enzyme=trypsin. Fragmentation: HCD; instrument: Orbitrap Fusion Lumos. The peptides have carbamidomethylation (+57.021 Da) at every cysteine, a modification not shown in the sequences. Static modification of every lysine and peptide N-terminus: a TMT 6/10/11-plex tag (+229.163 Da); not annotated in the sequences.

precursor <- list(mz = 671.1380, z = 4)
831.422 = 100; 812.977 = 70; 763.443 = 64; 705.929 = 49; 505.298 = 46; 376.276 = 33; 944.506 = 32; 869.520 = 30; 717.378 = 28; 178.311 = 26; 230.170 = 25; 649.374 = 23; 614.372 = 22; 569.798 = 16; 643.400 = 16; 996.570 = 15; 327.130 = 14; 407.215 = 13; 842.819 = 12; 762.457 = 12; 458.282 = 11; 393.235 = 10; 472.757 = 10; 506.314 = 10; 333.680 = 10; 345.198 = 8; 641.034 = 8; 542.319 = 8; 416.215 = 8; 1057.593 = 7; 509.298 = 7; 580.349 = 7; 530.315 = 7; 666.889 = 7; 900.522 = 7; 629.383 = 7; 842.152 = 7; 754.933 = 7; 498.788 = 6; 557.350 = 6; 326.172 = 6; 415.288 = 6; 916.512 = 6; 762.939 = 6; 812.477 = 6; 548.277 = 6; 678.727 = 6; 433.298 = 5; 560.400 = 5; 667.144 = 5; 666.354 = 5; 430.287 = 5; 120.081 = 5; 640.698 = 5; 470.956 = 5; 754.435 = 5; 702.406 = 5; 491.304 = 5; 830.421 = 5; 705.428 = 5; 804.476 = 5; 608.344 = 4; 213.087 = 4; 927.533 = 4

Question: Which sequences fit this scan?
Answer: FGAPDNILVN[Deamidated]GKPHLGTDK (99%)

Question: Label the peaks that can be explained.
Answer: [(376.276, "y_1+"), (491.304, "y_2+"), (649.374, "y_4+"), (762.457, "y_5+"), (996.570, "y_7+"), (498.788, "y_7++"), (705.929, "y_9++"), (470.956, "y_9+++"), (763.443, "y_10++"), (509.298, "y_10+++"), (812.977, "y_11++"), (542.319, "y_11+++"), (869.520, "y_12++"), (505.298, "b_3+"), (717.378, "b_5+"), (831.422, "b_6+"), (944.506, "b_7+"), (1057.593, "b_8+"), (640.698, "b_14+++"), (754.435, "y_10-H2O++"), (754.933, "y_10-NH3++"), (916.512, "a_7+"), (213.087, "internal-PD"), (327.130, "internal-PDN"), (415.288, "internal-GK"), (530.315, "internal-N[Deamidated]GK"), (629.383, "internal-VN[Deamidated]GK"), (120.081, "imm. F"), (230.170, "whole tag"), (641.034, "b_14+++ M+1")]

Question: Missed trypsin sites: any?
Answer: Missed cleavages: none.

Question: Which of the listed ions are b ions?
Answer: b3, b5, b6, b7, b8 and b14.

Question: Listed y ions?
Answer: y1, y2, y4, y5, y7, y9, y10, y11 and y12.

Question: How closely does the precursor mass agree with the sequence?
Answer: The mass error is +2.7 ppm, as the calculated m/z is 671.1362.